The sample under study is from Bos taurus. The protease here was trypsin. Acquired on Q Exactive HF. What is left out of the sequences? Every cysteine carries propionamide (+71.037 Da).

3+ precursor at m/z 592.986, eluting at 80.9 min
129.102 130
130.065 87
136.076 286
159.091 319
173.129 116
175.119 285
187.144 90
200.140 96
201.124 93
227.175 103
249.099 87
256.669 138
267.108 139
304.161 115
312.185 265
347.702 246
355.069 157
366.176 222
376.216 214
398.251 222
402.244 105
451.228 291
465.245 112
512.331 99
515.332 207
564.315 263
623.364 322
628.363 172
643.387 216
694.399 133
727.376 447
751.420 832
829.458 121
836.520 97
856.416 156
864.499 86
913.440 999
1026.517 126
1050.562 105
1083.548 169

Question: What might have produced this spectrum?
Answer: RLAGPQAGLGEYLFER (99%)

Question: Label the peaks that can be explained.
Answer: 913.44 = y7, 751.42 = b8, 727.38 = y5, 623.36 = b6, 451.23 = y3, 136.08 = imm Y, 175.12 = y1, 312.19 = b6++, 564.32 = y4, 347.70 = b7++, 398.25 = b4, 376.22 = b8++, 1083.55 = y9, 856.42 = y6, 694.40 = b7, 1026.52 = y8, 304.16 = y2, 1050.56 = b11, 864.50 = b9
Another precursor seems to contribute: EHVVPIAVSHNDQIWQIQVR, 4+, precursor 592.82. Ions: 267.11 = b2, 366.18 = b3, 402.24 = y3, 465.25 = b4, 515.33 = y4, 643.39 = y5